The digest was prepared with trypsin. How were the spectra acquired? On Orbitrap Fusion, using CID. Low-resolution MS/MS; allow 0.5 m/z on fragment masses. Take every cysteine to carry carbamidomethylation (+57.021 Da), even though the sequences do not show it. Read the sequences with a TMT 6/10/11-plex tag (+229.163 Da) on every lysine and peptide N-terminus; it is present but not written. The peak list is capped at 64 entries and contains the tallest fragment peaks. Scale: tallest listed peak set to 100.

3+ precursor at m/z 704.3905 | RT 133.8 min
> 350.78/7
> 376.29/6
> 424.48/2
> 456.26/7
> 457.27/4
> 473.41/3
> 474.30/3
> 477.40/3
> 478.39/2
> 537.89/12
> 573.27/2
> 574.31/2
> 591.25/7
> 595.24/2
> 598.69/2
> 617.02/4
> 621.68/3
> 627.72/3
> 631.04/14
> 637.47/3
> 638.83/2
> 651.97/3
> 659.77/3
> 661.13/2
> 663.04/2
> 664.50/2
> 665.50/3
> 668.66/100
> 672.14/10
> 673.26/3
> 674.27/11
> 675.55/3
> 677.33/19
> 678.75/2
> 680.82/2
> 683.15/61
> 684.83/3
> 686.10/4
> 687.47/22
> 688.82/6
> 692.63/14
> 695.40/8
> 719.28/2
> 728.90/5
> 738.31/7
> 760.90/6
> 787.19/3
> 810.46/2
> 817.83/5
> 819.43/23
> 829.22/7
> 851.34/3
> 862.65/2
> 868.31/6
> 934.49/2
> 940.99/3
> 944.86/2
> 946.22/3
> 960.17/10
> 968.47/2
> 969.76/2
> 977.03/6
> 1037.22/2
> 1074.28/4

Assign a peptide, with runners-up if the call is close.
  RAQDFVQWLM(ox)NTK - very high

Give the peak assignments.
683.15 (b4-NH3); 687.47 (b9^2); 631.04 (b8^2); 537.89 (b7^2); 738.31 (y4); 591.25 (y3); 376.29 (y1); 760.90 (b10^2); 851.34 (y5)

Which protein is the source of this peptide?
Pro-glucagon (GCG, P01275), residues 70 to 82.